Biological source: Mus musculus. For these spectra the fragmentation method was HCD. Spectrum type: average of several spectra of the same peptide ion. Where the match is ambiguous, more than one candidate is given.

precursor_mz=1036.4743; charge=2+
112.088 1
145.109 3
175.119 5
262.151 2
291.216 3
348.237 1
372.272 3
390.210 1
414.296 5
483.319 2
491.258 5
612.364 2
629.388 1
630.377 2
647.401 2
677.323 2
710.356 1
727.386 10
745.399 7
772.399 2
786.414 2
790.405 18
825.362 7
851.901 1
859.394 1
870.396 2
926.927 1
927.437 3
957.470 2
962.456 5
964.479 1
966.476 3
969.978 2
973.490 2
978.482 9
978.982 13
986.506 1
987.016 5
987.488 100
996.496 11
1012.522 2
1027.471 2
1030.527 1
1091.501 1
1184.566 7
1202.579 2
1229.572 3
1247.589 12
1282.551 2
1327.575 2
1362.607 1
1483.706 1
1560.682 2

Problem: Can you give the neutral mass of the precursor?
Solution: Taking the proton mass 1.00728 off the m/z and then multiplying by 2 gives 2070.934 Da.

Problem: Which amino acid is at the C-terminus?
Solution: R, arginine.

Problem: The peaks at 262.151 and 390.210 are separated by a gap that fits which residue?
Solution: The spacing of 128.059 matches glutamine (Q), whose residue mass is 128.059.

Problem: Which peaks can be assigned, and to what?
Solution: 175.119 = y1 +R; 262.151 = y2 +S; 390.210 = y3 +Q; 491.258 = y4 +T; 677.323 = y6 +GE; 790.405 = y7 +L; 962.456 = y9 +GD; 1091.501 = y10 +E; 1247.589 = y12 +GV; 1362.607 = y13 +D; 414.296 = b2 +(itraq4)-LR; 825.362 = b5 +S(ph)ED; 1282.551 = b10; 772.399 = y7-18; 1229.572 = y12-18; 1560.682 = y15-98; 483.319 = b3-98; 612.364 = b4-98; 727.386 = b5-98; 1012.522 = b8-98; 1184.566 = b10-98; 1483.706 = b13-98; 987.488 = precursor-98^2; 1027.471 = precursor-18^2; 112.088 = imm R-17; 145.109 = intact tag

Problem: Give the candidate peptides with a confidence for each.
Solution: (itraq4)-LRS(ph)EDGVEGDLGETQSR
How sure: 99%

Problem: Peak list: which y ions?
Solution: y1, y2, y3, y4, y6, y7, y9, y10, y12 and y13.